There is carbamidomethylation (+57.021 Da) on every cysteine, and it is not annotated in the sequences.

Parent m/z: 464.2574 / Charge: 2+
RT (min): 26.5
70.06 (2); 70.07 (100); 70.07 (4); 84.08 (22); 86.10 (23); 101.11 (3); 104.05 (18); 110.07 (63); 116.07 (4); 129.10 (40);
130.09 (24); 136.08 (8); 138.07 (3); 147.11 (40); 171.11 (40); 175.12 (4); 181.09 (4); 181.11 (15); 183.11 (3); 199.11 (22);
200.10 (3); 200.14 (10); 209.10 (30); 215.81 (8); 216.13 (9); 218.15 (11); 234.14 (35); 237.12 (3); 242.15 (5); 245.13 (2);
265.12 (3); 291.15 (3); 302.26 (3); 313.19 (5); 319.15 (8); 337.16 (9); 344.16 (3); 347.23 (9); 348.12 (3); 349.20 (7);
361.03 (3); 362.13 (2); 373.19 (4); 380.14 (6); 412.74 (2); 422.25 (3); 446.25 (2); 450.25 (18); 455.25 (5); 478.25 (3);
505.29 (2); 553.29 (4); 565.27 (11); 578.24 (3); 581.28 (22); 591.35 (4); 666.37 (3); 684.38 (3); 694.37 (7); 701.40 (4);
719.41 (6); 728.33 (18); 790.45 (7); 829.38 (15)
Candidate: HAQLMLSK, probability 99%
Elemental formula: C40H70N12O11S
Calculated monoisotopic mass: 926.5008 Da
Error: -0.6 ppm
Backbone bonds with an ion: 7 of 7
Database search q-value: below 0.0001
Source protein: Glycolate Oxidase (GOX, D8LDI6)
Position in protein: 35-42
Protein's organism: Ectocarpus siliculosus
Observed mass: 926.500 Da
Residues the ladder does not order: none
Assigned peaks:
70.06 (2) "?"; 70.07 (100) "?"; 70.07 (4) "?"; 84.08 (22) "imm. K-NH3"; 86.10 (23) "imm. L/I"; 101.11 (3) "imm. K"; 104.05 (18) "imm. M"; 110.07 (63) "imm. H"; 116.07 (4) "?"; 129.10 (40) "y1-H2O";
130.09 (24) "y1-NH3"; 136.08 (8) "?"; 138.07 (3) "?"; 147.11 (40) "y1"; 171.11 (40) "?"; 175.12 (4) "?"; 181.09 (4) "?"; 181.11 (15) "?"; 183.11 (3) "?"; 199.11 (22) "?";
200.10 (3) "internal AQ"; 200.14 (10) "?"; 209.10 (30) "b2"; 215.81 (8) "?"; 216.13 (9) "y2-H2O"; 218.15 (11) "?"; 234.14 (35) "y2"; 237.12 (3) "?"; 242.15 (5) "internal QL"; 245.13 (2) "internal LM";
265.12 (3) "?"; 291.15 (3) "b5++"; 302.26 (3) "?"; 313.19 (5) "internal AQL"; 319.15 (8) "b3-H2O"; 337.16 (9) "b3"; 344.16 (3) "?"; 347.23 (9) "y3"; 348.12 (3) "?"; 349.20 (7) "?";
361.03 (3) "?"; 362.13 (2) "?"; 373.19 (4) "internal QLM"; 380.14 (6) "?"; 412.74 (2) "?"; 422.25 (3) "a4"; 446.25 (2) "?"; 450.25 (18) "b4"; 455.25 (5) "precursor-H2O++"; 478.25 (3) "?";
505.29 (2) "?"; 553.29 (4) "?"; 565.27 (11) "?"; 578.24 (3) "?"; 581.28 (22) "b5"; 591.35 (4) "y5"; 666.37 (3) "?"; 684.38 (3) "?"; 694.37 (7) "b6"; 701.40 (4) "y6-H2O";
719.41 (6) "y6"; 728.33 (18) "?"; 790.45 (7) "y7"; 829.38 (15) "?"
Further peaks fit a co-eluting peptide: PTYSEMAK [z=2] - b2 at 199.11 | y2 at 218.15 | y5 at 565.27 | b5 at 578.24 | y6 at 728.33 | y7 at 829.38

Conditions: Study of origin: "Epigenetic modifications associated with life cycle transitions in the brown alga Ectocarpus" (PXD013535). The specimen is from Ectocarpus siliculosus. Conditions of this sample: strain: Ec32; material: histones from isolated nuclei; extract: acid-extracted histones, SDS-PAGE gel band, protease digest. For digestion, trypsin was used. How were the spectra acquired? On Q Exactive HF-X, using HCD.